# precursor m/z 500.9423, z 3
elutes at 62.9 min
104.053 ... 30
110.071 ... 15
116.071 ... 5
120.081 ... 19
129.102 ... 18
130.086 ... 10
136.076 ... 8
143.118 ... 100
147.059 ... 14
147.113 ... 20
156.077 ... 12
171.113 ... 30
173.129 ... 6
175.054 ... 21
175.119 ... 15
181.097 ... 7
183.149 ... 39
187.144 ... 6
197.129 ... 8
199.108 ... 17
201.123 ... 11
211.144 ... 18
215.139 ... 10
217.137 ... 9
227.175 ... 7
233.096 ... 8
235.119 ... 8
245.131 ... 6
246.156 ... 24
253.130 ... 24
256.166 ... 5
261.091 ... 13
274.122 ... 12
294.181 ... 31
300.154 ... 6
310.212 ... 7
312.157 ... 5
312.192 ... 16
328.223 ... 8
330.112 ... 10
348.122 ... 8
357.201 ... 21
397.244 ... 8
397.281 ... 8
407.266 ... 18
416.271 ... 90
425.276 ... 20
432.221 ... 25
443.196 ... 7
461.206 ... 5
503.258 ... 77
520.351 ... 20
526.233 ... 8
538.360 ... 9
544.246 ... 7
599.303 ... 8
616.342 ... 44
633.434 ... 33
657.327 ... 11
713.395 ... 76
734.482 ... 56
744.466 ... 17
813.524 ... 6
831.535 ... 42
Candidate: MESLLTLPLAGEAR (0.99)
Molecular formula: C65H113N17O21S
Calculated mass: 1499.8018 Da
Mass error: +2.2 ppm
Matched intensity: 34%
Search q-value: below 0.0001
Measured neutral mass: 1499.805 Da
Order not shown by the fragments: M1-E2, L5-L7, G11-E12
Fragment matches: 503.258 = y5+, 713.395 = y7+, 616.342 = y6+, 104.053 = immonium M, 432.221 = y4+, 246.156 = y2+, 357.201 = y7++, 425.276 = internal LTLP, 312.192 = internal TLP, 175.119 = y1+, 261.091 = b2+, 657.327 = b6-H2O+, 330.112 = b3-H2O+, 348.122 = b3+, 328.223 = internal LLT, 233.096 = a2+, 443.196 = b4-H2O+, 310.212 = internal LLT-H2O, 461.206 = b4+
Likely co-fragmented peptide: GIPTLLLFK (2+), giving 147.113 = y1+, 171.113 = b2+, 294.181 = y2+, 407.266 = y3+, 520.351 = y4+, 633.434 = y5+, 734.482 = y6+, 831.535 = y7+

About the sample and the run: The sample was digested using trypsin. Ions fragmented via HCD.